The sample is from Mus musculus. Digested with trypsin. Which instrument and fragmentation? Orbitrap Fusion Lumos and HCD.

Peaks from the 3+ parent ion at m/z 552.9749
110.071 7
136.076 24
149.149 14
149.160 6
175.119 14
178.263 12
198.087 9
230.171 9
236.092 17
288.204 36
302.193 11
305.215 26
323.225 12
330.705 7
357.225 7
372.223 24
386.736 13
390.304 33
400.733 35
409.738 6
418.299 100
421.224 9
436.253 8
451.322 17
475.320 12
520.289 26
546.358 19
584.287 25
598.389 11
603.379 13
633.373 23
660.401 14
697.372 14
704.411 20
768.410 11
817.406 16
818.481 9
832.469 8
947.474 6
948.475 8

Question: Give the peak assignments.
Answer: 136.076 = Imm-Y | 175.119 = y1 | 305.215 = tag ion | 357.225 = y3-CH4SO | 390.304 = a1 | 418.299 = b1 | 421.224 = y3 | 475.320 = b2 | 520.289 = y4-CH4SO | 546.358 = b3 | 584.287 = y4 | 603.379 = b4 | 633.373 = y5-CH4SO | 660.401 = b5 | 697.372 = y5 | 704.411 = y6-CH4SO | 768.410 = y6 | 832.469 = y8-CH4SO

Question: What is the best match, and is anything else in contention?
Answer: (tmtpro)-IGAGGTGAALYVM(ox)R
Confidence: 0.99

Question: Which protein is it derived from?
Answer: Cytochrome c oxidase subunit NDUFA4 (Ndufa4, Q62425), residues 22 to 35.

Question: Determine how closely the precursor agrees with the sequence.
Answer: +2.4 ppm, based on a calculated m/z of 552.9736.

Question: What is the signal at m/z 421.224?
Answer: The peak at m/z 421.224 belongs to y3, i.e. the last 3 residues (VMR), charge 1+.